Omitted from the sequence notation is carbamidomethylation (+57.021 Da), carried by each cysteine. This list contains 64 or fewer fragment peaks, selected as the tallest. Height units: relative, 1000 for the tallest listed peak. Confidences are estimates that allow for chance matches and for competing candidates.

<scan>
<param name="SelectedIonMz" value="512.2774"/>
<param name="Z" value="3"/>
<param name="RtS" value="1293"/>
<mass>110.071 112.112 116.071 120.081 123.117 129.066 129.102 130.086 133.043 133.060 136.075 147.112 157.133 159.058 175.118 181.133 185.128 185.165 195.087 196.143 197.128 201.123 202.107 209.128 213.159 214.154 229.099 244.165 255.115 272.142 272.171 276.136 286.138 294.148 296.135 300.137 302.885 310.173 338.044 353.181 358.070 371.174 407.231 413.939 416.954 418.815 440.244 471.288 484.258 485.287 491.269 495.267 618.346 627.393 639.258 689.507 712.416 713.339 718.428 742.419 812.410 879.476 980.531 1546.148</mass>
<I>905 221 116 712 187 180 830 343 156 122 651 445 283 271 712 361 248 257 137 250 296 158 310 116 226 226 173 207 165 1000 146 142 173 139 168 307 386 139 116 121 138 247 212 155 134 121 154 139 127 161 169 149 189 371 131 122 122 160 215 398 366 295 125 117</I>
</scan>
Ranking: {"(+26)-CLALATHDNPLKR": 0.80, "anything else": 0.20}
Neutral mass: 1533.810 Da
Labelled peaks: 110.07 (immonium H) | 133.04 (immonium C(cam)) | 159.06 (a(1)) | 175.12 (y(1)) | 272.14 (a(2)) | 300.14 (b(2)) | 371.17 (b(3)) | 440.24 (y(7)++) | 484.26 (b(4)) | 618.35 (y(11)++) | 627.39 (y(5)) | 742.42 (y(6)) | 879.48 (y(7)) | 980.53 (y(8))

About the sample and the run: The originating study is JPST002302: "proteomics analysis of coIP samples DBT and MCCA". The material is from Mus musculus. Experimental condition: genotype: wild type; treatment: IgG control pull-down. The peptides result from digestion with trypsin. These are HCD spectra acquired on Q Exactive.